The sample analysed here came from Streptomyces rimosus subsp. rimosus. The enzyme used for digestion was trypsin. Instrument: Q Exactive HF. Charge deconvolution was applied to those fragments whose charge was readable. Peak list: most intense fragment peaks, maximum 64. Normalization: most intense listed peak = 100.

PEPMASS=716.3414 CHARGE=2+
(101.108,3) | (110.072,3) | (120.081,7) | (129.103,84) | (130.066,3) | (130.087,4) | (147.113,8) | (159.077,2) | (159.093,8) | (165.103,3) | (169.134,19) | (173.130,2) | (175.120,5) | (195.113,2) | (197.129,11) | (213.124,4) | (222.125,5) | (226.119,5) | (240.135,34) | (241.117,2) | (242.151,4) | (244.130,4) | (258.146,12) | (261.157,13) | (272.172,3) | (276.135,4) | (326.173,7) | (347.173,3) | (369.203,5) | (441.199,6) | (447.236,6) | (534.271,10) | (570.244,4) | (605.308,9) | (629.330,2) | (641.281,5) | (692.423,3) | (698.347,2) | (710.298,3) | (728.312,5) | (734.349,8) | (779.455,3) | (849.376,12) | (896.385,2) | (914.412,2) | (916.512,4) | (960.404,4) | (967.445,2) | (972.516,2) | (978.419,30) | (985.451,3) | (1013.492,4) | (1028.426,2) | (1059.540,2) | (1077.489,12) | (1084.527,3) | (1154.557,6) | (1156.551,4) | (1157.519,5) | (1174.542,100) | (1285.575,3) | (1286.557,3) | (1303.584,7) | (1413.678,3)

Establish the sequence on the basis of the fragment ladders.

The precursor has m/z 716.3414 and charge 2+, which gives a neutral mass of 1430.668 Da.

Series: y; read from: C-terminus; start: water plus a proton (19.018):
y1 147.113: +128.095 = K
y2 261.157: +114.044 = N
y3 447.236: +186.079 = W
y4 534.271: +87.035 = S
y5 605.308: +71.037 = A
y6 734.349: +129.041 = E
y7 849.376: +115.027 = D
y8 978.419: +129.043 = E
y9 1077.489: +99.070 = V
y10 1174.542: +97.053 = P
y11 1303.584: +129.042 = E
Mass difference, last y ion to MH+: 128.09 = K

b ions, from the N-terminus, starting at a proton (1.007):
b2 258.146: +257.139 = tentatively E + K, or R + T, order unknown
b? 985.451: +727.305 = a gap that this step does not resolve
b? 1285.575: +300.124 = tentatively H + Y, or N + W, order unknown
Between the last b ion and the whole peptide (MH+ - H2O): 128.09 = K

Spectrum assigned to KEPVEDEASWNK (calc. 1430.668 Da).

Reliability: 0.99
Assignments: a1 101.108, y1-H2O 129.103, y1-NH3 130.087, y1 147.113, int AS 159.077, W immonium 159.093, int PV-CO 169.134, int PV 197.129, b2-H2O 240.135, b2-NH3 241.117, y2-NH3 244.130, b2 258.146, y2 261.157, int EPV 326.173, b8-NH3(2+) 441.199, y3 447.236, y4 534.271, int PVEDE 570.244, y5 605.308, int PVEDEA 641.281, y6 734.349, y7 849.376, y8-H2O 960.404, b9-H2O 967.445, y8 978.419, b9 985.451, y9 1077.489, y10-NH3 1157.519, y10 1174.542, b11 1285.575, y11-NH3 1286.557, y11 1303.584